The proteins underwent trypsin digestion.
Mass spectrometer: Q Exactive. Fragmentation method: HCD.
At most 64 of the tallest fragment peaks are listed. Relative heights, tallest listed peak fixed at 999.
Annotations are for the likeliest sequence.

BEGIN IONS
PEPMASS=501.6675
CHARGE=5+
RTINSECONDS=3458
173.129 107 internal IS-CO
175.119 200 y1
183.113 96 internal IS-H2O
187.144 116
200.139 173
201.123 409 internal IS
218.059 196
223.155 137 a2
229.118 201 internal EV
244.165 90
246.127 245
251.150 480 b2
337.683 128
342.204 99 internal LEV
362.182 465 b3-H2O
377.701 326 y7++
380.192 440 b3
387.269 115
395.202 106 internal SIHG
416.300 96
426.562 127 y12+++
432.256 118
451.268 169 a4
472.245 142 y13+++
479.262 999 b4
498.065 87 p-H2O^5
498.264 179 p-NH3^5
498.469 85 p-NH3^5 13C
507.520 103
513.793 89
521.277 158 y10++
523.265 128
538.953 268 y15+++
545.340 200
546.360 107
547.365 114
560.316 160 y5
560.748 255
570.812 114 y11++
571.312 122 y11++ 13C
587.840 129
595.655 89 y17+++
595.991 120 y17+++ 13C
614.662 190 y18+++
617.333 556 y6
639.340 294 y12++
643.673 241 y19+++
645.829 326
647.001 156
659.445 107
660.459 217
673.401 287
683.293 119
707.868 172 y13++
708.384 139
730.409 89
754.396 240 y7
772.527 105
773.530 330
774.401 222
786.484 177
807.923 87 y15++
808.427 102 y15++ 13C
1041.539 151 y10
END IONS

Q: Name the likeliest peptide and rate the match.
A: HLEVPSGGISLHHVSSIHGSAINR 99%

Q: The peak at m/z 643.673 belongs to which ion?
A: m/z: 643.673 | Ion: y19+++ | Description: the last 19 residues (SGGISLHHVSSIHGSAINR), charge 3+